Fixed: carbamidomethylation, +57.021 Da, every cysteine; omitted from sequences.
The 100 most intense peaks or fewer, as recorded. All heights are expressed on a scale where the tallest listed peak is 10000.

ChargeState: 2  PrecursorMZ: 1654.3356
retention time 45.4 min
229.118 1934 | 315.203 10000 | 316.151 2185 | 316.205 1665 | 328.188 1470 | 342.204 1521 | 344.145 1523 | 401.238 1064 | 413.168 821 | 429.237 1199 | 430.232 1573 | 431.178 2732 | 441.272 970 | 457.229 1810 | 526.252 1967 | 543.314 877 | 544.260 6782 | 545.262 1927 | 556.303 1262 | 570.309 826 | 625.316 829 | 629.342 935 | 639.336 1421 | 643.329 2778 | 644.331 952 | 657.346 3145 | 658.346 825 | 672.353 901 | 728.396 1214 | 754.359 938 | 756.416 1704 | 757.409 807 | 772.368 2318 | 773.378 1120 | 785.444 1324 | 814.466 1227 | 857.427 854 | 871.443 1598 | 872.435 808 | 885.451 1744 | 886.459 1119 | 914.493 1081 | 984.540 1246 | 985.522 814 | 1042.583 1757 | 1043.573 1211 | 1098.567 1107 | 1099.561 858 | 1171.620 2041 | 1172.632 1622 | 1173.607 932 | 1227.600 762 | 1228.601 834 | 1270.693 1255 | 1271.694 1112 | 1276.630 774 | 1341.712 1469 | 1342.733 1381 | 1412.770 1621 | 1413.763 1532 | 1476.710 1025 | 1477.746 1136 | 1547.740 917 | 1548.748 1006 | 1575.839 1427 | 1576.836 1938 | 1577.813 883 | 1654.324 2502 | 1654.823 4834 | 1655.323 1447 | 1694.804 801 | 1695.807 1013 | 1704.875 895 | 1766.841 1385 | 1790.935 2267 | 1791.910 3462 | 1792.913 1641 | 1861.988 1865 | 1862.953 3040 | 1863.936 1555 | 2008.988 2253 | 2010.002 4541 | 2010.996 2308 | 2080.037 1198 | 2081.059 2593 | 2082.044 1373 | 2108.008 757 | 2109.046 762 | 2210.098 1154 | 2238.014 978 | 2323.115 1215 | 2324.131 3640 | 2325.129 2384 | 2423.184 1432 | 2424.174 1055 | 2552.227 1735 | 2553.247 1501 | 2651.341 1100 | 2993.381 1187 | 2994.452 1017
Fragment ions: 315.203 -> y3, 430.232 -> y4, 543.314 -> y5, 672.353 -> y6, 785.444 -> y7, 914.493 -> y8, 1042.583 -> y9, 1171.620 -> y10, 1270.693 -> y11, 1341.712 -> y12, 1412.770 -> y13, 1575.839 -> y14, 1704.875 -> y15, 1791.910 -> y16, 1862.953 -> y17, 2010.002 -> y18, 2081.059 -> y19, 2210.098 -> y20, 2324.131 -> y21, 2423.184 -> y22, 2552.227 -> y23, 1276.630 -> y23(2+), 2651.341 -> y24, 316.151 -> b3, 429.237 -> b4, 544.260 -> b5, 657.346 -> b6, 756.416 -> b7, 885.451 -> b8, 984.540 -> b9, 1098.567 -> b10, 1227.600 -> b11, 526.252 -> b5-18, 639.336 -> b6-18, 401.238 -> a4, 1654.324 -> precursor(2+), 229.118 -> int DI, 328.188 -> int DIV, 342.204 -> int IDI, 344.145 -> int DID, 431.178 -> int SDID, 441.272 -> int IDIV, 457.229 -> int DIDI, 316.205 -> y3+i, 545.262 -> b5+i, 658.346 -> b6+i, 886.459 -> b8+i, 1099.561 -> b10+i, 1172.632 -> y10+i, 1228.601 -> b11+i, 1271.694 -> y11+i, 1413.763 -> y13+i, 1576.836 -> y14+i, 1654.823 -> precursor(2+)+i, 1655.323 -> precursor(2+)+2i, 1792.913 -> y16+i, 2010.996 -> y18+i, 2325.129 -> y21+i, 2424.174 -> y22+i, 2553.247 -> y23+i
Call: LSDIDIVEVNEAFASQ[+0.9840]YAAVEKELELDPAK
Estimated probability: 0.95
Modified residues: deamidation on Q16
Error: +5.2 ppm
Bond coverage: 25 of 29
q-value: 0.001
Organism: Trichuris suis
Neutral mass: 3306.657 Da
Order not shown by the fragments: L1-D3, P28-K30

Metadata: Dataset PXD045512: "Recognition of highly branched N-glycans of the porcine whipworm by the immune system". Sample organism: Trichuris suis. Proteins were cut into peptides with trypsin. The mass spectrometer was Q Exactive.